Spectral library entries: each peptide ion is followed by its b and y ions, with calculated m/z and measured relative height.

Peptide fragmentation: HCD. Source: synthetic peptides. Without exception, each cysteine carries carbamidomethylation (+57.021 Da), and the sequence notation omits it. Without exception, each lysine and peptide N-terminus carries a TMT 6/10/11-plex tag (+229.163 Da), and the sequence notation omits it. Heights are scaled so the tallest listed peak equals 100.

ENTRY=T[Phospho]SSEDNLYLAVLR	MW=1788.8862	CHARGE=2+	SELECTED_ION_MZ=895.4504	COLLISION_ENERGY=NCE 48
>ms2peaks
mz:175.119 ab:100 y1
mz:288.203 ab:19 y2
mz:387.271 ab:13 y3
mz:411.184 ab:5 b1
mz:458.309 ab:20 y4
mz:571.393 ab:11 y5
mz:714.291 ab:4 b4
mz:734.456 ab:10 y6
mz:829.318 ab:8 b5
mz:847.540 ab:8 y7
mz:943.361 ab:16 b6
mz:961.583 ab:31 y8
mz:1076.610 ab:5 y9

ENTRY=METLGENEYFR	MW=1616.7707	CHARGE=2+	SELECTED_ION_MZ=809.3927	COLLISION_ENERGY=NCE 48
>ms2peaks
mz:175.119 ab:100 y1
mz:322.187 ab:17 y2
mz:361.211 ab:52 b1
mz:485.251 ab:32 y3
mz:490.253 ab:73 b2
mz:591.301 ab:65 b3
mz:614.293 ab:5 y4
mz:704.385 ab:20 b4
mz:728.336 ab:11 y5
mz:761.406 ab:34 b5
mz:890.449 ab:23 b6
mz:914.400 ab:9 y7
mz:1004.492 ab:11 b7
mz:1128.532 ab:5 y9

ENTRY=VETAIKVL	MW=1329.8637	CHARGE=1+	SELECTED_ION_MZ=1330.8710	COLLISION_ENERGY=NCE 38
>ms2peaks
mz:329.239 ab:23 b1
mz:458.281 ab:35 b2
mz:559.329 ab:47 b3
mz:588.428 ab:43 y3
mz:630.366 ab:100 b4
mz:701.512 ab:21 y4
mz:743.450 ab:53 b5
mz:772.549 ab:11 y5
mz:873.597 ab:12 y6
mz:1002.640 ab:10 y7
mz:1100.708 ab:76 b6
mz:1199.776 ab:20 b7

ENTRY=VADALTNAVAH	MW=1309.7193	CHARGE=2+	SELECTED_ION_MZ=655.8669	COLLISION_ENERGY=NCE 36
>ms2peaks
mz:156.077 ab:100 y1
mz:227.114 ab:63 y2
mz:326.182 ab:7 y3
mz:329.239 ab:9 b1
mz:397.219 ab:2 y4
mz:400.276 ab:7 b2
mz:515.303 ab:31 b3
mz:586.340 ab:40 b4
mz:612.310 ab:1 y6
mz:699.424 ab:37 b5
mz:796.431 ab:1 y8
mz:800.472 ab:21 b6
mz:914.514 ab:28 b7
mz:985.552 ab:43 b8
mz:1084.620 ab:16 b9
mz:1155.657 ab:7 b10

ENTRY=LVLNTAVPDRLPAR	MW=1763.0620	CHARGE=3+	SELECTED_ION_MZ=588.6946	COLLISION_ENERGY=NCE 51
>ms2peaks
mz:175.119 ab:66 y1
mz:246.156 ab:4 y2
mz:306.701 ab:11 y5²⁺
mz:343.209 ab:27 y3
mz:343.254 ab:86 b1
mz:412.741 ab:3 y7²⁺
mz:442.323 ab:100 b2
mz:456.293 ab:26 y4
mz:555.407 ab:52 b3
mz:605.339 ab:1 y11²⁺
mz:612.394 ab:3 y5
mz:669.450 ab:36 b4
mz:770.497 ab:7 b5
mz:824.474 ab:1 y7
mz:841.534 ab:2 b6

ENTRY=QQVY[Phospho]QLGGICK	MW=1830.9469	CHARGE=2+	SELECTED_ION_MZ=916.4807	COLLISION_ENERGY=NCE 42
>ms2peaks
mz:358.229 ab:95 b1
mz:376.276 ab:83 y1
mz:486.287 ab:100 b2
mz:536.306 ab:58 y2
mz:585.356 ab:48 b3
mz:649.390 ab:11 y3
mz:706.412 ab:19 y4
mz:763.433 ab:47 y5
mz:828.385 ab:20 b4
mz:876.517 ab:52 y6
mz:956.444 ab:18 b5
mz:1004.576 ab:6 y7
mz:1069.528 ab:6 b6
mz:1126.550 ab:6 b7
mz:1183.571 ab:4 b8